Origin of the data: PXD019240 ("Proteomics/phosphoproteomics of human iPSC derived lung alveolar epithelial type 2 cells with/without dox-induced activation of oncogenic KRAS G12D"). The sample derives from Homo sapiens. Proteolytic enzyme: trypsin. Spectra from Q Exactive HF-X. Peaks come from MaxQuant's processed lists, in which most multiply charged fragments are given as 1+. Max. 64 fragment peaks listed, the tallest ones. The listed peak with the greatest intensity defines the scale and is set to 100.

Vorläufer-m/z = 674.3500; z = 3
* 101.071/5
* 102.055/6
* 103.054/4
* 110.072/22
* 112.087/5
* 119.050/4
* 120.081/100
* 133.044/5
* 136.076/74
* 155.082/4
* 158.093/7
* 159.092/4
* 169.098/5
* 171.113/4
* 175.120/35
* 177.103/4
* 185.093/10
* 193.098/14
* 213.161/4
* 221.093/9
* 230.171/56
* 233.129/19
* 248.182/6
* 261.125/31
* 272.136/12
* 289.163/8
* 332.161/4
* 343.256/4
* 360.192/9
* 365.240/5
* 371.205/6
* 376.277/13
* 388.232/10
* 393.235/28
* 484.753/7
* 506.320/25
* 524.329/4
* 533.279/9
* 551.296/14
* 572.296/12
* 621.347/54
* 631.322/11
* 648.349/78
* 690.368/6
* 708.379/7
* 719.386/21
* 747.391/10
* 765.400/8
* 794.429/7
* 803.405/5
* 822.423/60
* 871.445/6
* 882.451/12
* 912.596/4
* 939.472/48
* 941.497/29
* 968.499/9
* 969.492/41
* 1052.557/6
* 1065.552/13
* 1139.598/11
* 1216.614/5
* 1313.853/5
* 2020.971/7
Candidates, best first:
- (+229.16)-YLN(+0.98)SGGFIGYAPYVNR [confident]
Modifications: a TMT 6/10/11-plex tag on the N-terminus and deamidation on N3; Calculated mass: 2020.0257 Da; Precursor mass error: +1.2 ppm; Explained intensity: 84%; Bond coverage: 15 of 15; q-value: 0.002; Source protein: Procollagen-lysine,2-oxoglutarate 5-dioxygenase 2 (PLOD2, O00469); Organism: Homo sapiens; Residues whose order the peaks leave open: none
Assigned peaks:
- imm. R-NH3, 112.087
- imm. F, 120.081
- imm. Y, 136.076
- y1-NH3, 158.093
- internal AP, 169.098
- internal IG, 171.113
- y1, 175.120
- internal GY-CO, 193.098
- internal GY, 221.093
- cleaved tag, 230.171
- internal PY-CO, 233.129
- internal PY, 261.125
- y2-NH3, 272.136
- y2, 289.163
- internal YAP, 332.161
- internal PYV, 360.192
- a1, 365.240
- y3-NH3, 371.205
- y3, 388.232
- b1, 393.235
- b2, 506.320
- y4, 551.296
- b3, 621.347
- y5-NH3, 631.322
- y5, 648.349
- b4-H2O, 690.368
- b4, 708.379
- y6, 719.386
- b5-H2O, 747.391
- b5, 765.400
- a6, 794.429
- b6, 822.423
- y7, 882.451
- y8, 939.472
- a7, 941.497
- b7, 969.492
- y9, 1052.557
- b8-NH3, 1065.552
- b9, 1139.598